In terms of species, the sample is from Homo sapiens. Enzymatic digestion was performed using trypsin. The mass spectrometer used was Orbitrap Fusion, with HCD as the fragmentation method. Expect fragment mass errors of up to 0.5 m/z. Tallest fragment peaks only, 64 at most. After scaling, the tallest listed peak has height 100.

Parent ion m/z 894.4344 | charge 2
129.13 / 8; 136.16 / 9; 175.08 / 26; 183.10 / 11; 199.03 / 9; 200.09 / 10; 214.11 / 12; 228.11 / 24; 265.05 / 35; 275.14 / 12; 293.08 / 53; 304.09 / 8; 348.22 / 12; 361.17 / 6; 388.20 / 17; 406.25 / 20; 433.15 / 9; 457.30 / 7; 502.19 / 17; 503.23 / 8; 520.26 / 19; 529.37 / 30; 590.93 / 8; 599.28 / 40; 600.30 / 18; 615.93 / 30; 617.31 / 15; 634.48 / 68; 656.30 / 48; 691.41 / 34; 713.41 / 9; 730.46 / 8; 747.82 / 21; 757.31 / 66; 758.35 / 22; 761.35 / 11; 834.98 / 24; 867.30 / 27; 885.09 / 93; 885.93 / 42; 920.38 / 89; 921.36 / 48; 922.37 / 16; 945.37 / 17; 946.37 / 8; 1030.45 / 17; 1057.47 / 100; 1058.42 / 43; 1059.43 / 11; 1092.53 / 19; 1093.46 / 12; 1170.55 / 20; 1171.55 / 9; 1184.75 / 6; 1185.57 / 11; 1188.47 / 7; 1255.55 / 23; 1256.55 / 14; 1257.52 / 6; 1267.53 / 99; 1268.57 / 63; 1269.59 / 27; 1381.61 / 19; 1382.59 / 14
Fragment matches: 175.08 [y1], 304.09 [y2], 599.28 [y5], 656.30 [y6], 757.31 [y7], 920.38 [y8], 1057.47 [y9], 529.37 [y9++], 1267.53 [y11], 634.48 [y11++], 1381.61 [y12], 691.41 [y12++], 747.82 [y13++], 293.08 [b2], 406.25 [b3], 520.26 [b4], 617.31 [b5], 730.46 [b6], 867.30 [b7], 1030.45 [b8], 1188.47 [b10], 275.14 [b2-H2O], 713.41 [b6-NH3], 265.05 [a2], 388.20 [b3-H2O or y3-NH3], 502.19 [y4 or b4-H2O], 1170.55 [y10 or b10-H2O], 885.09 [precursor-H2O++], 136.16 [immonium Y], 758.35 [y7 M+1], 921.36 [y8 M+1], 1058.42 [y9 M+1], 1268.57 [y11 M+1]
Candidate: EYLNPLHYTGPPTER at M+1 (fairly high, 85%)
Theoretical neutral mass: 1785.8686 Da
Explained intensity: 73%
Bonds covered: 11 of 14
From protein: TATA-binding protein-associated factor 172 (BTAF1, O14981)
Protein's organism: Homo sapiens
Observed mass: 1786.854 Da (M+1 peak)
Stretches of unproven order: E1-Y2, P11-T13